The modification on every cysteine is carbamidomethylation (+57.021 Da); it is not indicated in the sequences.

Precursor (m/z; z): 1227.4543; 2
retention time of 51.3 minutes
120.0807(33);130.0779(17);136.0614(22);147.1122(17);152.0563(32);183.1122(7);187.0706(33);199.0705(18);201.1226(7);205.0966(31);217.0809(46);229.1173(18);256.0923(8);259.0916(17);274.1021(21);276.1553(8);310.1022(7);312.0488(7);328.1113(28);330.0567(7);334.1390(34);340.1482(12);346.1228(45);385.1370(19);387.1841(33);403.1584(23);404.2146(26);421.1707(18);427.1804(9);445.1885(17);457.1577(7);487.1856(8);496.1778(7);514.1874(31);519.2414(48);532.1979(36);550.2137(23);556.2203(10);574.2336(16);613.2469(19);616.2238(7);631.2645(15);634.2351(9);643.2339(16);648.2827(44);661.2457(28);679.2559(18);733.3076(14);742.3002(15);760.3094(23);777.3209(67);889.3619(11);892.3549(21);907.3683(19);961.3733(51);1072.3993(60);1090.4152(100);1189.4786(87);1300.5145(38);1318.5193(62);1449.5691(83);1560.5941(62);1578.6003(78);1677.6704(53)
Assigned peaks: y9-H3PO4 (1090.4152), y10-H3PO4 (1189.4786), y12-H3PO4 (1449.5691), y13-H3PO4 (1578.6003), y6 (777.3209), y11-H3PO4 (1318.5193), y14-H3PO4 (1677.6704), y8-H3PO4 (961.3733), y4 (519.2414), ES internal (217.0809), ESE internal (346.1228), y5 (648.2827), b5-H2O (532.1979), b3 (334.1390), imm(F) (120.0807), y3-NH3 (387.1841), GE internal (187.0706), b2 (205.0966), b6-H2O (661.2457), ESE-H2O internal (328.1113), y3 (404.2146), b4-H2O (403.1584), b7-H2O (760.3094), b5 (550.2137), GES internal (274.1021), y7 (892.3549), b8 (907.3683), EV internal (229.1173), ES-H2O internal (199.0705), b6 (679.2559), b4 (421.1707), EE internal (259.0916), y1 (147.1122), b8-H2O (889.3619), GES-H2O internal (256.0923), y2 (276.1553), EV-CO internal (201.1226)
Matches:
  FGESEEVEMEVES[Phospho]DEEDQEK (confidence 99%)
Mods: phosphorylation on S13
Chemical formula: C96H145N22O49PS
Bonds covered: 13 of 19
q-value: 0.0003
Source protein: Splicing factor 3A subunit 1 (Sf3a1, Q8K4Z5)
Species: Mus musculus
Precursor neutral mass: 2452.894 Da

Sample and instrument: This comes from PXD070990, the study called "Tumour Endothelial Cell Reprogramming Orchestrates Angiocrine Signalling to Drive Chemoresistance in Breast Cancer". The material is from Mus musculus. Cells lysed in 8 M urea, reduced, alkylated, trypsin-bead digested, C18 desalted; phosphopeptides enriched with TiO2; label-free LC-MS/MS on Q Exactive, Mascot search, Pescal quantification. Experimental condition: strain: MMTV-PyMT tumour-derived cancer cells; material: cultured tumour epithelial cells; time: 2 days; extract: phosphopeptides (TiO2 enrichment). Digestion of the proteins employed trypsin. Note that the instrument was Q Exactive.